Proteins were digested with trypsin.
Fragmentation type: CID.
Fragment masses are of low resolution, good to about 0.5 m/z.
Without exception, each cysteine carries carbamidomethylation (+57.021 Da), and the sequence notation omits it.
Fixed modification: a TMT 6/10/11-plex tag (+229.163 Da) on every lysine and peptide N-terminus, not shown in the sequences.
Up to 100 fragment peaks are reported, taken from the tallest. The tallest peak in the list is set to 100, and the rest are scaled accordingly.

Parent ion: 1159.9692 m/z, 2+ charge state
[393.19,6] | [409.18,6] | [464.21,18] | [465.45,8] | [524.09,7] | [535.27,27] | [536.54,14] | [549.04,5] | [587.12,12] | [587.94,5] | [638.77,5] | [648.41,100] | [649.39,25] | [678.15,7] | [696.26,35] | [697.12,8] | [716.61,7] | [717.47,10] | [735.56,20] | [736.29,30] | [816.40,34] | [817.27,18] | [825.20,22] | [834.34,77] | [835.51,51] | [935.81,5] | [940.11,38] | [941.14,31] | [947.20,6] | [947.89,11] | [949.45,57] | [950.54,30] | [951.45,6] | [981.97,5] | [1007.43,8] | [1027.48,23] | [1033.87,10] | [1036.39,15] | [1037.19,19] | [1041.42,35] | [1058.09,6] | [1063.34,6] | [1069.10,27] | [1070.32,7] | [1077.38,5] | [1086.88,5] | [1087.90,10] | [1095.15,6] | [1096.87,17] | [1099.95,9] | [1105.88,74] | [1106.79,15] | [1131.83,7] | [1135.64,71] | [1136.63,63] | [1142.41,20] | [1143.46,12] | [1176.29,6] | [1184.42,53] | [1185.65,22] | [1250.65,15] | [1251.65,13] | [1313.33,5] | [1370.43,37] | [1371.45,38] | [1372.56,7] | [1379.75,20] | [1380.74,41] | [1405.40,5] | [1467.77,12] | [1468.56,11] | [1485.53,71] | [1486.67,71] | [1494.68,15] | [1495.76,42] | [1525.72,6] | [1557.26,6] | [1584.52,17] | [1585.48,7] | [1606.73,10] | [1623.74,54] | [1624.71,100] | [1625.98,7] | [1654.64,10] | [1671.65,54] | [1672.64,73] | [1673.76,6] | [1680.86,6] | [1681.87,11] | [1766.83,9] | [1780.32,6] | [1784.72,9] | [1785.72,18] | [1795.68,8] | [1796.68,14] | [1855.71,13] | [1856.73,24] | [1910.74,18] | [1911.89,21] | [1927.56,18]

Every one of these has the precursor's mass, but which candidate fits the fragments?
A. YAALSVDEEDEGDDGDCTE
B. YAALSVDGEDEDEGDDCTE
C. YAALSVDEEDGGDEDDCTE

Answer B: YAALSVDGEDEDEGDDCTE.

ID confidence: firm, 99%
Peak labels:
648.41  b4
1485.53  y13
1486.67  y13 M+1
1135.64  b9
1136.63  b9 M+1
949.45  b7
1623.74  b13
1671.65  y15
1184.42  y10
1371.45  y12 M+1
940.11  y8
1370.43  y12
696.26  y6
950.54  b7 M+1
535.27  b3
649.39  b4 M+1
825.20  y7
1911.89  b16 M+1
1379.75  b11
735.56  b5
1910.74  b16
464.21  b2
1584.52  y14
1250.65  b10
1494.68  b12
1251.65  b10 M+1
1855.71  y17
717.47  b5-H2O
1784.72  y16
697.12  y6 M+1
1795.68  b15
524.09  y4
678.15  y6-H2O
1585.48  y14 M+1
1680.86  b14
393.19  b1
409.18  y3
1313.33  y11